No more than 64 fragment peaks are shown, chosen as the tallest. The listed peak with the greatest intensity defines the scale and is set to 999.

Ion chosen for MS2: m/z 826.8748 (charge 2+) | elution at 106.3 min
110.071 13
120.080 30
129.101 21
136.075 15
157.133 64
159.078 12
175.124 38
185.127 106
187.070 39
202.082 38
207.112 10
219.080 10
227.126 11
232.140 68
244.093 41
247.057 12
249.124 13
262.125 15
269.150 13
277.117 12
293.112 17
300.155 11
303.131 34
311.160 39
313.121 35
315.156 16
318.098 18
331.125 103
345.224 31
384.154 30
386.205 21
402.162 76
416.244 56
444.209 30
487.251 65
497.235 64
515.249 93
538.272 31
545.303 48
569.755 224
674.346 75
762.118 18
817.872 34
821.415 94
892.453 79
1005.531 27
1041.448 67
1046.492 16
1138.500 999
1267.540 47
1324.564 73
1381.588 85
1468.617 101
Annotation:
232.140 → y2 +GR
345.224 → y3 +I
545.303 → y5 +EA
674.346 → y6 +E
821.415 → y7 +F
892.453 → y8 +A
1041.448 → y9 +C(+45.99)
1138.500 → y10 +P
569.755 → y10 2+
1267.540 → y11 +E
1324.564 → y12 +G
1381.588 → y13 +G
1468.617 → y14 +S
185.127 → b2 +LA
386.205 → b5 +SGG
515.249 → b6 +E
497.235 → b6-H2O
157.133 → a2
487.251 → a6
817.872 → p-H2O 2+
159.078 → AS internal
187.070 → GE internal
202.082 → SGG internal
244.093 → GGE internal
247.057 → PC(+45.99) internal
249.124 → FE-CO internal
277.117 → FE internal
331.125 → SGGE internal
120.080 → Imm-F
Match: LASGGEPC(+45.99)AFEEAIGR 0.99
Chemical formula: C69H109N19O24S2
Theoretical neutral mass: 1651.7334 Da
Backbone bonds with an ion: 12 of 15
Source protein: Aspartyl aminopeptidase (HPBE_LOCUS21784, A0A3P8D9G3)
Protein positions: 290-305
Species: Heligmosomoides polygyrus
Measured neutral mass: 1651.735 Da

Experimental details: The sample was taken from Heligmosomoides polygyrus bakeri. Recorded for this sample: material: excretory-secretory products; time: L4 stage (6 days post infection). Enzyme: trypsin. Measured on LTQ Orbitrap Elite.